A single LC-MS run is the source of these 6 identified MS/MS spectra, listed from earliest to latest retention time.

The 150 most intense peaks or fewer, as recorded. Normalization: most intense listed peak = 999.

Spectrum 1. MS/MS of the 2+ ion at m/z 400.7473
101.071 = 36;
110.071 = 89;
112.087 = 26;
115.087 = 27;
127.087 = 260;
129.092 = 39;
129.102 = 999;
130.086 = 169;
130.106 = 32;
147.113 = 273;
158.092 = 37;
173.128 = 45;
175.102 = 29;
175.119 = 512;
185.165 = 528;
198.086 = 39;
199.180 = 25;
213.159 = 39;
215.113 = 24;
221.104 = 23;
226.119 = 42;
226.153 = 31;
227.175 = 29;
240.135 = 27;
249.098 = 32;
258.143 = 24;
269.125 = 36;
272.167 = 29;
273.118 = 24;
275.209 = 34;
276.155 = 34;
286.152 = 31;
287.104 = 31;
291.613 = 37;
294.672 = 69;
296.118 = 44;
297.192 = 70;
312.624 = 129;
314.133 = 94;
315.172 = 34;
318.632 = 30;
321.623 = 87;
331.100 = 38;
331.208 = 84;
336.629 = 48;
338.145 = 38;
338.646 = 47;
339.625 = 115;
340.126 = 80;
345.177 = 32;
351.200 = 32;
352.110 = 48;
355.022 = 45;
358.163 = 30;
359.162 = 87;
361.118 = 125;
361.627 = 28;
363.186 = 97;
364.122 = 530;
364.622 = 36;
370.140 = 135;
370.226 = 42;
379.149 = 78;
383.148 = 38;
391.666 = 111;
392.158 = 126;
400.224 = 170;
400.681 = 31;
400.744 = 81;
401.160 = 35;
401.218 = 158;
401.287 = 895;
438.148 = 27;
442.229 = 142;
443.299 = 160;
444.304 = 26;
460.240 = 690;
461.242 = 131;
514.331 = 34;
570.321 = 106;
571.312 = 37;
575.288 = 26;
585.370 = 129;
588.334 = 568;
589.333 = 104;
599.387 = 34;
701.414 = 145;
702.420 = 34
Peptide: VIKPSEK
Estimated confidence: very likely, 95%
Formula: C36H65N9O11
Calculated mass: 799.4804 Da
Matched intensity: 44%
Residues the ladder does not order: none
Identified fragments:
y1: 147.113
y2: 276.155
y3: 363.186
y4: 460.240
y5: 588.334
y5^2+: 294.672
y6: 701.414
b2: 213.159
y1-H2O: 129.102
y1-NH3: 130.086
y2-H2O: 258.143
y3-H2O: 345.177
y4-H2O: 442.229
y5-H2O: 570.321
y5-NH3: 571.312
a2: 185.165
prec^2+: 400.744
int. PSE: 314.133
y1-H2O 13C: 130.106
y4 13C: 461.242
y5 13C: 589.333
y6 13C: 702.420

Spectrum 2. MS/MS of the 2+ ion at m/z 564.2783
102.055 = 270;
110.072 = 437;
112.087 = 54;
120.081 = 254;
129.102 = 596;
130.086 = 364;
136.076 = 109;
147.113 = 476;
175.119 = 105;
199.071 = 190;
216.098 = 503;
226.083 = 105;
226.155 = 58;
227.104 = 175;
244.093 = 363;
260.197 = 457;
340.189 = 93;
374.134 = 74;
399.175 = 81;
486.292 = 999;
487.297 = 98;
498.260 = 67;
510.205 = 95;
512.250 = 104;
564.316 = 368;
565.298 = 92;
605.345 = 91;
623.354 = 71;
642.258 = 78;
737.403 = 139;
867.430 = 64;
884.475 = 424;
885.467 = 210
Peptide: NEFNHPELK
Estimated confidence: near certain, 99%
Formula: C50H74N14O16
Calculated mass: 1126.5407 Da
Matched intensity: 82%
Residues the ladder does not order: N1-E2, P6-E7
Identified fragments:
y1: 147.113
y2: 260.197
y4: 486.292
y5: 623.354
y6: 737.403
y7: 884.475
b2: 244.093
b5: 642.258
y1-H2O: 129.102
y1-NH3: 130.086
y5-H2O: 605.345
y7-NH3: 867.430
y8-H2O^2+: 498.260
b2-H2O: 226.083
b3-NH3: 374.134
a2: 216.098
int. PE: 227.104
int. PEL: 340.189
int. FNH: 399.175
imm(E): 102.055
imm(H): 110.072
imm(F): 120.081
y4 13C: 487.297

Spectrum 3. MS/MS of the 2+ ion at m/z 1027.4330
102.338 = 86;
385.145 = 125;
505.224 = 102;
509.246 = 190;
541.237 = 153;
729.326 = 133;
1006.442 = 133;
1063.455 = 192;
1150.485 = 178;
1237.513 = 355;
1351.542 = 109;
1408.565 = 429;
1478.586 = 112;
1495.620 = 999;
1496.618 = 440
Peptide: GSGGGSGVSGNSSGGGYGYGGGYR
Estimated confidence: very likely, 90%
Formula: C83H120N28O34
Calculated mass: 2052.8522 Da
Matched intensity: 95%
Residues the ladder does not order: G1-V8, G15-Y17, G18-Y19, G20-R24
Identified fragments:
y5: 509.246
y7: 729.326
y10: 1006.442
y11: 1063.455
y12: 1150.485
y13: 1237.513
y14: 1351.542
y15: 1408.565
y16: 1495.620
y16-NH3: 1478.586
b6-H2O: 385.145
b8-H2O: 541.237
y16 13C: 1496.618

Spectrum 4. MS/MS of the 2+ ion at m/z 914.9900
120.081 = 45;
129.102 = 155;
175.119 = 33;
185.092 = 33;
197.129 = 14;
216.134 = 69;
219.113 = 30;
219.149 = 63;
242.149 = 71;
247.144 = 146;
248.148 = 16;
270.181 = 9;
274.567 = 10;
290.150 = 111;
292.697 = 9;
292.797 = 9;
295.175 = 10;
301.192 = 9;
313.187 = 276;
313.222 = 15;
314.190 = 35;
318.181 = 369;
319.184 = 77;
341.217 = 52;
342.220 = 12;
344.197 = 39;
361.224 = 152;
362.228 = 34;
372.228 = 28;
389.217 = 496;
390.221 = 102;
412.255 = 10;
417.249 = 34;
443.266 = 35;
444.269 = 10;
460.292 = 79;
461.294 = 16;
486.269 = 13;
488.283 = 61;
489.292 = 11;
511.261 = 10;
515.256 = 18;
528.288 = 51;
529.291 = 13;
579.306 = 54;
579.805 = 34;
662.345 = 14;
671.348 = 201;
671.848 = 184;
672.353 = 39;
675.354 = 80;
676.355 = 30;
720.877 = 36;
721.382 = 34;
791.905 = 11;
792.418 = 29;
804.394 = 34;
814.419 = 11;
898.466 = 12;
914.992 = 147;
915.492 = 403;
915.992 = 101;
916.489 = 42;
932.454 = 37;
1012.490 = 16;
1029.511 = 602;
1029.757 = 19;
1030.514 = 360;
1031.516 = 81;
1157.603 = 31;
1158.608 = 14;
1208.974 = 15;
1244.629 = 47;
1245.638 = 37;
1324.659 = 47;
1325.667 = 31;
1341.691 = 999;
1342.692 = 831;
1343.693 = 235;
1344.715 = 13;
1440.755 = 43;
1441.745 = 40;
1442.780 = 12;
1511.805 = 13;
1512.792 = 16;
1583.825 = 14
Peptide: VFAAVPSKPGAEFPNAAR
Estimated confidence: near certain, 99%
Formula: C84H129N23O23
Calculated mass: 1827.9632 Da
Matched intensity: 86%
Residues the ladder does not order: V1-F2, G10-A11, P14-N15
Identified fragments:
y1: 175.119
y5: 528.288
y6: 675.354
y7: 804.394
y9: 932.454
y10: 1029.511
y10^2+: 515.256
y11: 1157.603
y11^2+: 579.306
y12: 1244.629
y13: 1341.691
y13^2+: 671.348
y14: 1440.755
y14^2+: 720.877
y15: 1511.805
b2: 247.144
b3: 318.181
b4: 389.217
b5: 488.283
b15: 1512.792
b16: 1583.825
b16^2+: 792.418
y5-NH3: 511.261
y10-NH3: 1012.490
y13-NH3: 1324.659
y13-H2O^2+: 662.345
a2: 219.149
a4: 361.224
a5: 460.292
prec^2+: 914.992
int. PS: 185.092
int. VP: 197.129
int. SK: 216.134
int. FA: 219.113
int. AAV: 242.149
int. FAA: 290.150
int. PSK-H2O: 295.175
int. PSK: 313.187
int. VPSK: 412.255
imm(F): 120.081
b2 13C: 248.148
int. PSK 13C: 314.190
b3 13C: 319.184
a4 13C: 362.228
b4 13C: 390.221
a5 13C: 461.294
y5 13C: 529.291
y11^2+ 13C: 579.805
y13^2+ 13C: 671.848
y13^2+ 13C2: 672.353
y6 13C: 676.355
y14^2+ 13C: 721.382
y10 13C: 1030.514
y10 13C2: 1031.516
y11 13C: 1158.608
y12 13C: 1245.638
y13-NH3 13C: 1325.667
y13 13C: 1342.692
y13 13C2: 1343.693

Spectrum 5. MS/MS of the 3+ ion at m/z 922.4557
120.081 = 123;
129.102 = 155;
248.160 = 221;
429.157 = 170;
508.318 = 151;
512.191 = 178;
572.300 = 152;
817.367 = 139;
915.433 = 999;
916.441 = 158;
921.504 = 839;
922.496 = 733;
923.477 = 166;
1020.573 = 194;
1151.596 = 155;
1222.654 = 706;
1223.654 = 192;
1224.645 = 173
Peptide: KQESVEDVPC(cam)GNTVAMVGLDQFITK
Estimated confidence: very likely, 90%
Formula: C118H193N31O41S2
Calculated mass: 2764.3412 Da
Matched intensity: 60%
Residues the ladder does not order: K1-V5, E6-V8, P9-V14, V17-Q21, F22-I23, T24-K25
Identified fragments:
y2: 248.160
y4: 508.318
y9: 1020.573
y10: 1151.596
y11: 1222.654
b5: 572.300
b8: 915.433
y1-H2O: 129.102
int. PC(cam)GN: 429.157
imm(F): 120.081
b8 13C: 916.441
y11 13C: 1223.654

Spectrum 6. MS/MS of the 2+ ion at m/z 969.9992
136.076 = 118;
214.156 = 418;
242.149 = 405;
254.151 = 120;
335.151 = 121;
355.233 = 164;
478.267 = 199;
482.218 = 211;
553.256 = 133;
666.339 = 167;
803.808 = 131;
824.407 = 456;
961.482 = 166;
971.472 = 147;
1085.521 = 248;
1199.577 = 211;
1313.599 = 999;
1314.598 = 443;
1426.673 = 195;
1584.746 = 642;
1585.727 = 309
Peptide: QLLGTINNNFGTLAFC(cam)R
Estimated confidence: near certain, 99%
Formula: C85H135N25O25S
Calculated mass: 1937.9782 Da
Matched intensity: 83%
Residues the ladder does not order: Q1-L2, G4-T5, N9-F10, G11-T12, C16-R17
Identified fragments:
y2: 335.151
y3: 482.218
y4: 553.256
y5: 666.339
y7: 824.407
y9: 1085.521
y10: 1199.577
y11: 1313.599
y12: 1426.673
y14: 1584.746
b2: 242.149
b3: 355.233
a2: 214.156
prec-NH3^2+: 961.482
y11 13C: 1314.598

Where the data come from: Protein digestion was performed with trypsin. Source instrument: Q Exactive.